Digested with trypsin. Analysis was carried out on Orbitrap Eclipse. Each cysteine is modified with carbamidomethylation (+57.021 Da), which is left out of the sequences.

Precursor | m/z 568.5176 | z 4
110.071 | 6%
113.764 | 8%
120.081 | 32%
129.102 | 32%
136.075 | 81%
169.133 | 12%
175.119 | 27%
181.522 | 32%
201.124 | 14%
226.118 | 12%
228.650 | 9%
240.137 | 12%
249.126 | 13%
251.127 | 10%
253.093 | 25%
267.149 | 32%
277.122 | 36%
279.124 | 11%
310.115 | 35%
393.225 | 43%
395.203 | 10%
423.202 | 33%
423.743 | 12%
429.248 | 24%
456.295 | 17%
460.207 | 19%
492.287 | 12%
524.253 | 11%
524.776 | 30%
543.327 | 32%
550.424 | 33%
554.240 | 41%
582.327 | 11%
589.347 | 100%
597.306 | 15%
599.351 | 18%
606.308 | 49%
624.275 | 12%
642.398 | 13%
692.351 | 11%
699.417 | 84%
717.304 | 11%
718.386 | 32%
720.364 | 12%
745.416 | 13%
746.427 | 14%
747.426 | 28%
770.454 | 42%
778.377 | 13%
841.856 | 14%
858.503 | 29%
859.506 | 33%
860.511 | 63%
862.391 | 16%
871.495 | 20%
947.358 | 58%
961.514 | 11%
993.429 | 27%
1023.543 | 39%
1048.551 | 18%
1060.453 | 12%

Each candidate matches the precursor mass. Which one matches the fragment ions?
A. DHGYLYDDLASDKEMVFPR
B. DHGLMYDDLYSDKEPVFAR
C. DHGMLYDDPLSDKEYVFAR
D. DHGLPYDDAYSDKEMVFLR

Which one? B, DHGLMYDDLYSDKEPVFAR. For the b and y ions, the match counts are 4 for A, 19 for B, 9 for C and 4 for D.

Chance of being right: 0.99
Annotation: 110.071 immonium H | 120.081 immonium F | 136.075 immonium Y | 175.119 y1 | 253.093 b2 | 310.115 b3 | 393.225 y3 | 395.203 a4 | 423.202 b4 | 423.743 y7(2+) | 460.207 internal-SDKE | 492.287 y4 | 524.776 y9(2+) | 554.240 b5 | 589.347 y5 | 597.306 y10-H2O(2+) | 606.308 y10(2+) | 717.304 b6 | 718.386 y6 | 720.364 y12(2+) | 841.856 b14(2+) | 947.358 b8 | 961.514 y8 | 1048.551 y9 | 1060.453 b9